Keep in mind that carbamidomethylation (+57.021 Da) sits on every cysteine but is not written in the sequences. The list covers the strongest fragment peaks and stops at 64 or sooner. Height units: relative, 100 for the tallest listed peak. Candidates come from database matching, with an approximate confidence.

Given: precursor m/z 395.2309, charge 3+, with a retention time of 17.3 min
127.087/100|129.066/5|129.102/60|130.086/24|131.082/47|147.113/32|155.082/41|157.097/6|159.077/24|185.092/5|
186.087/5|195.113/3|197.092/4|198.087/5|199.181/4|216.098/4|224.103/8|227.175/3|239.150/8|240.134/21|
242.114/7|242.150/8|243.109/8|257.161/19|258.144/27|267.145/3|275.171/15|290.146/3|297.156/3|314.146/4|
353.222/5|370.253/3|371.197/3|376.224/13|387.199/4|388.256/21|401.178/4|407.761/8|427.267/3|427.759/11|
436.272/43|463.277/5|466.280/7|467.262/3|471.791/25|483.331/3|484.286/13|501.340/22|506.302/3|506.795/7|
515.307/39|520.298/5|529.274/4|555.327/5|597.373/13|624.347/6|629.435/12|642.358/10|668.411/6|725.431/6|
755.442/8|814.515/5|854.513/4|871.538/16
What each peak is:
- 147.113: y1
- 275.171: y2
- 388.256: y3
- 501.340: y4
- 629.435: y5
- 814.515: y7
- 407.761: y7(2+)
- 871.538: y8
- 436.272: y8(2+)
- 471.791: y9(2+)
- 515.307: y10(2+)
- 376.224: y11(3+)
- 155.082: b2
- 242.114: b3
- 129.102: y1-18
- 130.086: y1-17
- 257.161: y2-18
- 258.144: y2-17
- 483.331: y4-18
- 854.513: y8-17
- 427.759: y8-17(2+)
- 463.277: y9-17(2+)
- 506.302: y10-18(2+)
- 506.795: y10-17(2+)
- 224.103: b3-18
- 127.087: a2
- 129.066: internal AG
- 131.082: internal SA-28
- 157.097: internal PS-28
- 159.077: internal SA
- 185.092: internal PS
- 186.087: internal GQ
- 198.087: internal SAG-18
- 199.181: internal LL-28
- 216.098: internal SAG
- 227.175: internal LL
- 242.150: internal LQ
- 243.109: internal GGQ
- 314.146: internal AGGQ
- 427.267: internal GQKL
Candidate: GPSAGGQKLLQK
Confidence: 99%
Mods: none
Monoisotopic mass: 1182.6721 Da
Precursor mass error: -1.0 ppm
Matched intensity: 82%
Measured neutral mass: 1182.671 Da
Order not fixed by the main ion series: G6-Q7

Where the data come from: Sample conditions: run type: standard. Fragmentation was done with HCD. The peptides are synthetic standards.